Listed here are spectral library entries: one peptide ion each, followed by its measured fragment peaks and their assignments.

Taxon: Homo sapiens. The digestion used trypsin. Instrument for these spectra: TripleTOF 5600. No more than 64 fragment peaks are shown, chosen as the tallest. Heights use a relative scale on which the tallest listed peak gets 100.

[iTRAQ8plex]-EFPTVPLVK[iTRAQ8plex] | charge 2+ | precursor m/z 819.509
[141.1011:14] / [143.1007:23] / [145.1048:40] /
[147.1127:19] / [149.1157:14] / [161.1123:14] /
[184.1028:12] / [201.1854:77] / [203.1857:16] /
[205.1914:14] / [219.1958:51] / [223.2025:12] /
[251.1469:9] / [304.2284:7] / [305.2102:22] [tag ion] /
[310.2084:9] / [319.1912:7] / [363.1415:9] /
[418.2893:21] / [419.2550:65] / [434.2551:100] [b1] /
[435.2681:7] / [451.3169:75] [y1] / [462.2851:23] /
[490.2874:61] / [542.3419:8] / [550.3961:7] [y2] /
[553.3242:23] [a2] / [575.4067:9] / [581.3223:72] [b2] /
[582.3486:14] / [603.3801:40] / [704.4150:12] /
[732.4161:33] / [735.3861:7] / [751.4486:9] /
[760.5305:67] [y4] / [761.4443:9] / [779.4240:12] [b4] /
[789.4300:9] / [791.4606:23] / [801.4493:50] /
[839.4882:7] / [850.4645:5] / [850.5248:7] /
[851.4993:5] / [859.6051:7] [y5] / [860.4575:12] /
[860.5180:12] / [878.4936:37] [b5] / [902.4937:7] /
[1056.6483:7] / [1057.7120:19] [y7] / [1083.5719:5] /
[1089.6277:7] / [1173.6357:5] / [1187.6860:12] [b8] /
[1204.7163:7] / [1205.7748:14] / [1220.6777:5] /
[1315.8116:7] / [1333.7997:19] / [1419.7727:7] /
[1420.8267:16]
Assignment confidence: 0.99

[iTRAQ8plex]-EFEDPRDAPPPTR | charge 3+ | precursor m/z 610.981
[110.0719:12] / [129.1005:4] / [141.1002:12] /
[143.1064:11] / [145.1059:9] / [147.1100:6] /
[158.0904:5] [y1-NH3] / [159.1029:5] / [162.0956:4] /
[163.0989:4] / [169.1340:8] / [175.1200:26] [y1] /
[185.0999:7] / [195.1134:4] [int. PP] / [201.1819:25] /
[203.1863:11] / [205.1964:4] / [219.1927:14] /
[254.1605:9] [int. PR] / [272.1708:3] / [297.2070:4] /
[304.2231:3] / [305.2099:6] / [352.1631:10] /
[356.1915:6] [y3-NH3] / [369.1906:17] [int. DPR] / [373.2209:6] [y3] /
[404.2784:7] / [410.2370:5] / [412.2354:5] /
[418.2864:4] / [423.1952:4] / [426.2424:4] /
[433.2548:4] / [434.2545:30] [b1] / [440.2253:20] [int. PRDA] /
[451.3222:6] / [453.2480:7] [y4-NH3] / [470.2711:5] [y4] /
[494.7813:4] / [532.3464:3] / [537.2759:10] [int. PRDAP] /
[537.2875:8] / [567.3264:16] [y5] / [568.3492:4] /
[581.3259:7] [b2] / [627.3573:4] / [634.3442:4] /
[638.3745:17] [y6] / [639.3561:5] / [646.3834:13] /
[710.3551:8] / [736.3571:3] [y7-NH3] / [753.3940:9] [y7] /
[754.3804:3] / [759.4479:5] / [804.4492:5] /
[814.3907:4] / [825.3917:57] [b4] / [825.4797:3] /
[832.4323:4] / [934.5372:4] / [1006.5470:100] [y9] /
[1220.9679:4]
Assignment confidence: 0.99

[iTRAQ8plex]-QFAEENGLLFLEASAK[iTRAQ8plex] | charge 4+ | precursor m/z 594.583
[131.0780:37] / [136.0772:15] / [141.0949:15] /
[143.1039:17] / [145.1063:27] / [147.1093:28] /
[149.1168:15] / [153.1100:20] / [201.0840:15] /
[201.1227:12] / [201.1830:61] / [203.1838:33] /
[205.1903:15] / [219.1946:40] / [221.1918:22] /
[227.1017:12] / [233.1653:40] [int. LF-CO] / [243.1404:12] /
[261.1617:20] [int. LF] / [285.1588:12] / [304.2215:12] /
[305.2149:37] [tag ion] / [351.1674:12] / [355.0681:12] /
[356.0771:15] / [368.1966:12] / [369.1753:12] /
[374.2371:12] / [412.1564:15] / [419.2525:12] /
[432.2774:12] / [433.2683:99] [b1] / [450.3156:15] /
[451.3177:100] [y1] / [521.3549:15] / [522.3544:62] [y2] /
[548.1467:17] / [552.3298:17] / [579.3364:12] /
[580.3410:75] [b2] / [597.2985:7] / [609.3925:40] [y3] /
[623.3925:10] [a3] / [651.3720:22] [b3] / [672.3296:7] /
[680.4348:31] [y4] / [780.4188:44] [b4] / [791.4835:5] /
[809.4326:12] / [809.5271:7] / [818.3609:5] /
[840.4884:5] / [909.4569:6] [b5] / [926.4670:5] /
[1023.4442:7] / [1024.4996:5] / [1045.5649:5] /
[1069.5718:5] / [1069.6741:5] / [1072.6434:5] /
[1080.4816:10] / [1080.5421:35] [b7] / [1176.5726:12] [b8-NH3] /
[1193.6084:20] [b8]
Assignment confidence: 0.99

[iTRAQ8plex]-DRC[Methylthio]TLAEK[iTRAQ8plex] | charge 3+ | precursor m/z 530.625
[110.0726:19] / [112.0882:8] [imm. R-NH3] / [129.1034:9] /
[130.0771:16] / [132.0712:15] / [136.0785:6] /
[139.0895:10] / [141.1008:18] / [143.1021:21] /
[144.1095:6] / [145.1038:30] / [147.1090:19] /
[153.1073:13] / [157.1036:10] / [158.0857:7] /
[159.1055:12] / [160.0988:9] / [161.1124:24] /
[163.1115:17] / [165.1176:7] / [175.1145:8] /
[201.1833:95] / [203.1833:25] / [205.1897:13] /
[219.1948:32] / [221.1930:10] / [258.1463:10] /
[288.6743:14] [b2++] / [305.2157:8] / [391.6854:7] /
[399.7009:8] / [420.2383:31] [b1] / [437.2661:8] /
[451.3180:34] [y1] / [456.2417:7] / [470.2383:13] [b5++] /
[505.7645:10] [b6++] / [516.3038:7] / [534.3152:8] /
[559.3214:15] [b2-NH3] / [561.3252:6] / [570.2749:7] [b7++] /
[579.2770:11] / [579.7876:8] / [580.3599:12] [y2] /
[651.3992:9] [y3] / [708.3102:6] [b3-NH3] / [721.3690:6] /
[765.3401:9] / [791.3403:7] / [809.3630:8] [b4-NH3] /
[866.4109:8] / [911.4657:12] / [922.4101:7] /
[982.4864:10] / [1060.6110:8] / [1139.5376:8] [b7] /
[1140.5736:6] / [1285.5994:6] / [1285.6573:17] /
[1285.6655:9] / [1429.7542:13] / [1447.7626:7] /
[1589.8597:100] [precursor]
Assignment confidence: 0.99

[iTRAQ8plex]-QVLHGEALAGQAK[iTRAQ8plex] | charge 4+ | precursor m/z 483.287
[110.0724:39] [imm. H] / [130.0777:10] / [136.0764:52] /
[137.0829:10] / [139.0856:9] / [141.0979:26] /
[143.1012:53] / [145.1063:29] / [147.1094:39] /
[149.1184:11] / [157.0999:12] / [158.0867:23] /
[159.1014:29] / [160.0918:13] / [161.1118:20] /
[162.1021:11] / [163.1047:18] / [175.1173:26] /
[187.1277:13] / [188.1545:9] / [201.1828:89] /
[203.1867:19] / [205.1895:18] / [213.0865:11] /
[219.1928:49] / [221.1933:15] / [223.2013:11] /
[297.1562:9] / [305.2097:24] / [305.2124:33] [tag ion] /
[323.2202:9] / [360.2457:44] / [362.2315:11] /
[376.2551:9] / [381.7225:18] / [388.2668:11] /
[404.2829:22] / [406.2500:10] / [418.2928:24] /
[419.2581:21] / [420.2510:23] [b5++] / [433.2714:21] [b1] /
[434.2672:21] / [440.2801:11] / [451.3143:100] [y1] /
[473.3348:21] / [504.3267:10] / [522.3516:21] [y2] /
[532.3288:32] / [547.3409:10] / [548.3655:28] /
[548.3715:13] / [576.8365:10] [b8++] / [580.3669:11] /
[601.3536:11] / [603.3438:14] [b9-H2O++] / [645.4211:23] [b3] /
[762.4261:11] / [763.4473:11] / [966.5523:58] /
[968.5424:12] [b6] / [1035.5374:15] / [1039.5851:30] [b7] /
[1448.9230:20]
Assignment confidence: 0.99